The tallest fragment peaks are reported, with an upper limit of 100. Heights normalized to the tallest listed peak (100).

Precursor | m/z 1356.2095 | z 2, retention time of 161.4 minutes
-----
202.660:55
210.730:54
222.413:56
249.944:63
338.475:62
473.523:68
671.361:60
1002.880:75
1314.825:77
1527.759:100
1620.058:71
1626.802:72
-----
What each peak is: 671.361 = b_6+; 1527.759 = y_17+; 1626.802 = y_18+
Possible sequences:
1) VLSELEPAFVVPGGHDSASLAGAFAAAK, 0.60
Neutral mass: 2710.404 Da

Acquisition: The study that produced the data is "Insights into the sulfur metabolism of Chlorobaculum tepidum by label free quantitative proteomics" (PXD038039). Sample: Chlorobaculum tepidum TLS. The sample: material: whole cell lysate; time: 40 hours post incubation. Digestion of the proteins employed trypsin. Fragmentation technique: HCD.